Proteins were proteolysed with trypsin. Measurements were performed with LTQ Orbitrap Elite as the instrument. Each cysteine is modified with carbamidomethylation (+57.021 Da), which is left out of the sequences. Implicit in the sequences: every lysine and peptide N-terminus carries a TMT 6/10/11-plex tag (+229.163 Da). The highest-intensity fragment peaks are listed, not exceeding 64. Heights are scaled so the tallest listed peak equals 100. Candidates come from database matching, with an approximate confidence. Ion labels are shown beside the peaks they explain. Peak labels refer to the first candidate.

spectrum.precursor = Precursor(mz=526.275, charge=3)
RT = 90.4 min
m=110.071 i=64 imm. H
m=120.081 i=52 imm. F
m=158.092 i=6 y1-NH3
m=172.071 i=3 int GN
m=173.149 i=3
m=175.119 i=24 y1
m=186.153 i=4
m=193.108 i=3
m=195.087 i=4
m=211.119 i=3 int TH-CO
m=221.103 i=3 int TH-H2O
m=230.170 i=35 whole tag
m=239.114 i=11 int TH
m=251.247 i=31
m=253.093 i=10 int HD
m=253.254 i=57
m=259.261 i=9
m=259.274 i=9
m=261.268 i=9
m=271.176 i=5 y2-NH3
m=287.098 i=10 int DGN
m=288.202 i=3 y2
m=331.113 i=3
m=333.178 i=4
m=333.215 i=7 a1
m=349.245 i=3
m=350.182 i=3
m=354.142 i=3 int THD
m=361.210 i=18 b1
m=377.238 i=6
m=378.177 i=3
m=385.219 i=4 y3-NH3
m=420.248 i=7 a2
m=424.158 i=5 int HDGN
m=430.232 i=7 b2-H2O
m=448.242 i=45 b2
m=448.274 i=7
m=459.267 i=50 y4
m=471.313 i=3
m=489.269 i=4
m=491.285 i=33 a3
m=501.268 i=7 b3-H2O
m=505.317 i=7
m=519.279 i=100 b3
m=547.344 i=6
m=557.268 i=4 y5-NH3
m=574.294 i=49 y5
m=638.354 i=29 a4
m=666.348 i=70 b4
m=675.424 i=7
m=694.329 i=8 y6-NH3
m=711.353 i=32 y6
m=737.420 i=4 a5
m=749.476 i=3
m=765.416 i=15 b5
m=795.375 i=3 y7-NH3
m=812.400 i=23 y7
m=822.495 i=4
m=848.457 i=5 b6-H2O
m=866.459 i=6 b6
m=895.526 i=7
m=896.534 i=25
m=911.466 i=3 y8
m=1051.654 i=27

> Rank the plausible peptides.
  MSAFVTHDGNLR	very high

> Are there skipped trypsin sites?
Count: 0.

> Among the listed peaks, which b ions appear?
b1, b2, b3, b4, b5 and b6.

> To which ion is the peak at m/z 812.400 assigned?
mz=812.400; ion=y7; description=the last 7 residues (THDGNLR), charge 1+